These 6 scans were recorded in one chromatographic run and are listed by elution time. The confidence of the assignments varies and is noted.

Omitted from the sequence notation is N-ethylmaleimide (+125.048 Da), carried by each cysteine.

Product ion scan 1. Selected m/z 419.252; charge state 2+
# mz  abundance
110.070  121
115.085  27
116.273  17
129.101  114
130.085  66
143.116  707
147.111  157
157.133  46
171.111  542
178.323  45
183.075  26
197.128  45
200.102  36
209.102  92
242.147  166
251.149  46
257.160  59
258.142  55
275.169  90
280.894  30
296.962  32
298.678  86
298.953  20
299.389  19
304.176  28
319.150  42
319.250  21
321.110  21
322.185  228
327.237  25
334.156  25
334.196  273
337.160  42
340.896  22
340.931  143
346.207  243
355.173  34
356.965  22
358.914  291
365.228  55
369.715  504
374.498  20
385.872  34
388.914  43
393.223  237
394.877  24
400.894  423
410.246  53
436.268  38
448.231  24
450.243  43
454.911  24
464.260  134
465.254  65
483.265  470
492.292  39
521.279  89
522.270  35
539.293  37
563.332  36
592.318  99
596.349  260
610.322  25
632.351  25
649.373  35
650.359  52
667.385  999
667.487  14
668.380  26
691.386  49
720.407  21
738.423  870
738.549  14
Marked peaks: 147.111 = y1 +K | 275.169 = y2 +Q | 346.207 = y3 +A | 483.265 = y4 +H | 596.349 = y5 +L | 298.678 = y5++ | 667.385 = y6 +A | 334.196 = y6++ | 738.423 = y7 +A | 369.715 = y7++ | 171.111 = b2 +VA | 242.147 = b3 +A | 492.292 = b5 +LH | 563.332 = b6 +A | 691.386 = b7 +Q | 129.101 = y1-H2O | 130.085 = y1-NH3 | 257.160 = y2-H2O | 258.142 = y2-NH3 | 465.254 = y4-H2O | 650.359 = y6-NH3 | 143.116 = a2 | 410.246 = prec-H2O++ | 200.102 = internal AQ | 209.102 = internal HA | 251.149 = internal LH | 322.185 = internal ALH | 337.160 = internal HAQ | 393.223 = internal AALH | 450.243 = internal LHAQ | 110.070 = imm H
Suggested sequence: VAALHAQK (95%)
Chemical formula: C37H64N12O10 | Calculated mass: 836.4868 Da | Backbone bonds with an ion: 7 of 7 | Observed mass: 836.489 Da | Stretches of unproven order: none

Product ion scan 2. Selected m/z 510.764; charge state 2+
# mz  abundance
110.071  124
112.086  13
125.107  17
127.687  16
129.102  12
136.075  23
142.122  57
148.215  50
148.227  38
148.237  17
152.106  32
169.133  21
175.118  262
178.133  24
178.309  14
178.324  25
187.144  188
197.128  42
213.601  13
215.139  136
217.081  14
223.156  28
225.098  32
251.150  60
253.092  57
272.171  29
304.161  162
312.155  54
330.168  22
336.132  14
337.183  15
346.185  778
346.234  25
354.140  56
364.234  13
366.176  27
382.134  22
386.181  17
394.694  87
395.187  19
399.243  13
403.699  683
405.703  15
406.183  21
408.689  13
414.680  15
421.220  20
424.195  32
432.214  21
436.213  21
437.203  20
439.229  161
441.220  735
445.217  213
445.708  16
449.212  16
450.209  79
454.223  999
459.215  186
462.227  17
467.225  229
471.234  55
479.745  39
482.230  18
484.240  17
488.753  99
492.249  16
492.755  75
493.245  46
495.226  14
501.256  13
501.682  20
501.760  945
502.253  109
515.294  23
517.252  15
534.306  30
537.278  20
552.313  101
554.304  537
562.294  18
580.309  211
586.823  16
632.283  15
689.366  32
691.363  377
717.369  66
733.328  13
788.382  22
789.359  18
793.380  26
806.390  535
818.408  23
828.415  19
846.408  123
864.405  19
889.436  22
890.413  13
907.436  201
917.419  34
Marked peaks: nothing assigned
Suggested sequence: no reliable match
Observed mass: 1019.513 Da

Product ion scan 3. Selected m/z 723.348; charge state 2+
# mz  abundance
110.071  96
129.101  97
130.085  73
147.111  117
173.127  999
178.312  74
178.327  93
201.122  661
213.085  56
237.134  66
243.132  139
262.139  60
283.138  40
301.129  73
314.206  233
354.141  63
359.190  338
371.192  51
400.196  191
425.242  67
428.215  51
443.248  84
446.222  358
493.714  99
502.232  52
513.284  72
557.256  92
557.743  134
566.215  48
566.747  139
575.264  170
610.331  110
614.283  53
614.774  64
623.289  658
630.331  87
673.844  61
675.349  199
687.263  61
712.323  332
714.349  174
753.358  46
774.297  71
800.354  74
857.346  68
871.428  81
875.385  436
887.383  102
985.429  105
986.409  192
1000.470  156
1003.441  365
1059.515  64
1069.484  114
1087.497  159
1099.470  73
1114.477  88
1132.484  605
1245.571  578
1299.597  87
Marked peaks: nothing assigned
Suggested sequence: none found
Observed mass: 1444.681 Da

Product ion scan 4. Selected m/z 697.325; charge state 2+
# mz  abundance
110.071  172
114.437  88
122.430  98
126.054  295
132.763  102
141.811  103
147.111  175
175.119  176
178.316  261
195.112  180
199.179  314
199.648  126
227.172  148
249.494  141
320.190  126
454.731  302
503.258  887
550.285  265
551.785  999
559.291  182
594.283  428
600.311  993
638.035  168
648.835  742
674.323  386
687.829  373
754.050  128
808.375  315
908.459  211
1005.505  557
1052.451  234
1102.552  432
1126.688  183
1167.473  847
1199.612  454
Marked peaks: 175.119 = y1 +R | 594.283 = y6 | 808.375 = y8 +DV | 1052.451 = y10 +DE | 1167.473 = y11 +D | 227.172 = b2 +LL | 199.179 = a2
Suggested sequence: LLDDEDVGTSSSR (90%)
Chemical formula: C55H92N16O26 | Calculated mass: 1392.6369 Da | Backbone bonds with an ion: 5 of 12 | Observed mass: 1392.635 Da | Stretches of unproven order: D4-E5, D6-V7, G8-S12

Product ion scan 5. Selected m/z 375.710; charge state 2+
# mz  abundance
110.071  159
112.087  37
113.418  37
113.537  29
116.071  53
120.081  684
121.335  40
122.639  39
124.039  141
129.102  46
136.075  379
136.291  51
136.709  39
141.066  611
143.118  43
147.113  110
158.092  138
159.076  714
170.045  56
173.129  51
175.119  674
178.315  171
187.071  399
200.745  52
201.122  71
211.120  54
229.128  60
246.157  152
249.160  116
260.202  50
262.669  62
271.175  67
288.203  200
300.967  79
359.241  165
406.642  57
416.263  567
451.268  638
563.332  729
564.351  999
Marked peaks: nothing assigned
Suggested sequence: unidentified
Observed mass: 749.405 Da

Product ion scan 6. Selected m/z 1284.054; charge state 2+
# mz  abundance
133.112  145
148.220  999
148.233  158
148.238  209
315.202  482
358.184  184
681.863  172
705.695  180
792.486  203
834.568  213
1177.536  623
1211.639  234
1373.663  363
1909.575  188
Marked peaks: 315.202 = y3 +PAK | 1177.536 = y12 | 1373.663 = y14 +PV
Suggested sequence: AVDMEASSSSGGDPVSTSNGGEETPAK (60%); none of these (40%)
Observed mass: 2566.093 Da

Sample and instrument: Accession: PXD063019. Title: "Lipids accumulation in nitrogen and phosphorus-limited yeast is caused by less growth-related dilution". Species in the dataset: Yarrowia lipolytica and Rhodotorula toruloides. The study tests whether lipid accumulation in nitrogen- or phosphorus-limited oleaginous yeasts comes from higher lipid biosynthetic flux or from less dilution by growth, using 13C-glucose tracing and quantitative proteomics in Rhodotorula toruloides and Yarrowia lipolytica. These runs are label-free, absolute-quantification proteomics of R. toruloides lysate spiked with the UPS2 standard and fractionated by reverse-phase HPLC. Sample conditions: strain: IFO0880; material: cells; method: label-free data-dependent acquisition, Orbitrap Fusion Lumos. The peptides come from proteins digested with trypsin. The fragments were produced by HCD.